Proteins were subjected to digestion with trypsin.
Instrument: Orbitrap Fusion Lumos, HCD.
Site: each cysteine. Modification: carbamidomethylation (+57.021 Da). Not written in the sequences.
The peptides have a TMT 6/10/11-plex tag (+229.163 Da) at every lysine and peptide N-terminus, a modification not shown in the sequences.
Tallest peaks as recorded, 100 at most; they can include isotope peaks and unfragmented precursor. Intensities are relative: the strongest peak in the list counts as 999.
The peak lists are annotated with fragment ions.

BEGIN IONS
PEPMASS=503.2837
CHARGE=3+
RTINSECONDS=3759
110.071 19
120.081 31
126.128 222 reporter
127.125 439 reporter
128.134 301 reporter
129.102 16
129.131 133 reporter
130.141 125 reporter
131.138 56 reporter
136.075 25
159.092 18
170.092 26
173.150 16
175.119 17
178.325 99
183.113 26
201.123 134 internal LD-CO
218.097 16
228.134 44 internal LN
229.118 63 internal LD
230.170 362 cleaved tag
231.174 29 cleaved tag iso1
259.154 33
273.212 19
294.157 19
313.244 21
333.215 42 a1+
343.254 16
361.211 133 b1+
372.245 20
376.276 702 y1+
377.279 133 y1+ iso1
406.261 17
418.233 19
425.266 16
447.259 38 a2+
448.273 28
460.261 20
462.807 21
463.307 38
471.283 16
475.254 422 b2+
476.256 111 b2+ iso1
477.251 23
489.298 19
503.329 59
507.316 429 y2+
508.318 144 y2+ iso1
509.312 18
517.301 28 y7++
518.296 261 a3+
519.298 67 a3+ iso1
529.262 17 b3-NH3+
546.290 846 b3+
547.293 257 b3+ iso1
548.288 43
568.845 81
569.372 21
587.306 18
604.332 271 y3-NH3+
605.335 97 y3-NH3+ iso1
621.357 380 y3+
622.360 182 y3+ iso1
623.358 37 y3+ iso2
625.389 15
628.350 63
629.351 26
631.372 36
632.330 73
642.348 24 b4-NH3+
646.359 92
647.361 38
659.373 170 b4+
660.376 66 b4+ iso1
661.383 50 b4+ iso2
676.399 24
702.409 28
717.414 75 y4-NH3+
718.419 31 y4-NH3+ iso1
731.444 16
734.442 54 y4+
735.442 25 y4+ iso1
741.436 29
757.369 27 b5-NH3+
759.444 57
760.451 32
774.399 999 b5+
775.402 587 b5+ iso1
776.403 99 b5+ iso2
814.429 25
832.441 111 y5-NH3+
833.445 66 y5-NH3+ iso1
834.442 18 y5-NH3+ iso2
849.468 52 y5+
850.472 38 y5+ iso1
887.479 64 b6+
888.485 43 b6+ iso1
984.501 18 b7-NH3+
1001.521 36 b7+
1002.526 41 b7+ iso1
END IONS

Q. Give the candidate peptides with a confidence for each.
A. MNALDLNMK (confidence 0.99)

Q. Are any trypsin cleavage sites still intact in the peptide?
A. Missed cleavages: none.

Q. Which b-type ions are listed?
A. b1, b2, b3, b4, b5, b6 and b7.

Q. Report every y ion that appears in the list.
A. y1, y2, y3, y4, y5 and y7.